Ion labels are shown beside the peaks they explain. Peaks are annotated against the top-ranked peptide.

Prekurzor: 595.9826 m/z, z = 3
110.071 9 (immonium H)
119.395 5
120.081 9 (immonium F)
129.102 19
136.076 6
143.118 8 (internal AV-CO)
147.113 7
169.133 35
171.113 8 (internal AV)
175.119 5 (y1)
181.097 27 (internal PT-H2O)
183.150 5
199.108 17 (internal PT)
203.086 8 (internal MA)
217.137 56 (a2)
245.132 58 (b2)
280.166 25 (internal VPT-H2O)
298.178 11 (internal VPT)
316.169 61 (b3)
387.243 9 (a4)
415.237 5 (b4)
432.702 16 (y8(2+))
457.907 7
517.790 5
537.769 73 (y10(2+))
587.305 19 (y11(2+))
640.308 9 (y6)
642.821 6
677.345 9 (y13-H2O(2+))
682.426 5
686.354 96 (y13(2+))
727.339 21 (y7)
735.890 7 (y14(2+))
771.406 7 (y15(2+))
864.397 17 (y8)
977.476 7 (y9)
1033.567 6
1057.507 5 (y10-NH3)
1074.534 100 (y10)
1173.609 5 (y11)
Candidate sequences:
#1 IMAVPTVPLHSSGFSSR [99%]
Mods: none; Matched intensity: 87%; Bond coverage: 10 of 16; Neutral mass: 1784.926 Da

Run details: The origin of the sample is Scophthalmus maximus. Sample conditions: material: liver lipid droplets; time: 48 hours post-injection; treatment: PBS injection (control). Peptides were produced with trypsin as the protease. The spectra come from Q Exactive HF, and fragmentation was by HCD.